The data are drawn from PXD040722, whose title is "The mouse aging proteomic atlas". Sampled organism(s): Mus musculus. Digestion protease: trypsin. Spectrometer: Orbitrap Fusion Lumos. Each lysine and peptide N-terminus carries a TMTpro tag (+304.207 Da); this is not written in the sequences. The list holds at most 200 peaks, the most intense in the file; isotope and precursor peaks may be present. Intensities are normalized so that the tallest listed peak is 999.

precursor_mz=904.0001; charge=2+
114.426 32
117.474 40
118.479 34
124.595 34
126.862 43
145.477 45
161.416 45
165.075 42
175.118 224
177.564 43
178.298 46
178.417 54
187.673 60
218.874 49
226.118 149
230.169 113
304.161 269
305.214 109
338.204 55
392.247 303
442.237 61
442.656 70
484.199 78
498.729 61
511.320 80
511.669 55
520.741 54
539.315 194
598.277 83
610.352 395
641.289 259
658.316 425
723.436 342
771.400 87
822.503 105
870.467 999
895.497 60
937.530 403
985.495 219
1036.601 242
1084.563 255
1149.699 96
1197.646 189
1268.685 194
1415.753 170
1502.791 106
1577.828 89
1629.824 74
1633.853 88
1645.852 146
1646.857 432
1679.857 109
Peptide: SFAIVDVIPQEER
Match confidence: 99%
PTMs: only the fixed ones
Formula: C75[13C]7H132N18[15N]2O25
Error: +0.5 ppm
Matched intensity: 70%
Cleavages seen: 10 of 12
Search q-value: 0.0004
Neutral mass: 1805.986 Da
Order not fixed by the main ion series: P9-E11
Marked peaks: 175.118 (y1+), 226.118 (internal PQ), 304.161 (y2+), 305.214 (intact tag), 392.247 (b1+), 511.320 (a2+), 539.315 (b2+), 610.352 (b3+), 641.289 (y5-NH3+), 658.316 (y5+), 723.436 (b4+), 771.400 (y6+), 822.503 (b5+), 870.467 (y7+), 937.530 (b6+), 985.495 (y8+), 1036.601 (b7+), 1084.563 (y9+), 1197.646 (y10+), 1268.685 (y11+), 1415.753 (y12+)